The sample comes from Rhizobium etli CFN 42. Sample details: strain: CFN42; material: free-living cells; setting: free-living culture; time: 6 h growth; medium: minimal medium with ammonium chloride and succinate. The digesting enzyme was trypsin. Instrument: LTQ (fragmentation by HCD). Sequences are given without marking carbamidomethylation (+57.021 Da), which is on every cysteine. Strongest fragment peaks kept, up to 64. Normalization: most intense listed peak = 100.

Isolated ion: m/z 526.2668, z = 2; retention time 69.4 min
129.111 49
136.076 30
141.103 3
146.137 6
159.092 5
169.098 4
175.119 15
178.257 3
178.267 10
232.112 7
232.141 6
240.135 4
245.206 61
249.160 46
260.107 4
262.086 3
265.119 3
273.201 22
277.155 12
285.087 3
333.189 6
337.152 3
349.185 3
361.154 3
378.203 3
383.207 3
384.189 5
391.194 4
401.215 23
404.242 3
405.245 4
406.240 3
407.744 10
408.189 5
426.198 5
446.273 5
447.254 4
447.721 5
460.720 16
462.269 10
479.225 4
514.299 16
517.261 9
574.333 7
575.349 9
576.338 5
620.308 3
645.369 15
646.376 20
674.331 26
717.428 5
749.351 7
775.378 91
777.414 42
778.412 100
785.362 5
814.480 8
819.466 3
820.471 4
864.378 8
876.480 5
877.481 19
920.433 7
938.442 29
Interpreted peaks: 175.119 -> y1 +R, 401.215 -> y3 +PE, 514.299 -> y4 +L, 674.331 -> y5 +C, 775.378 -> y6 +T, 938.442 -> y7 +Y, 277.155 -> b2 +IY, 378.203 -> b3 +T, 383.207 -> y3-H2O, 384.189 -> y3-NH3, 920.433 -> y7-H2O, 460.720 -> y7-H2O^2, 249.160 -> a2, 517.261 -> prec-H2O^2, 136.076 -> imm Y
Proposed sequence: IYTCLPER [99%]
Formula: C46H74N12O14S
Matched intensity: 38%
Cleavages seen: 6 of 7
Observed mass: 1050.519 Da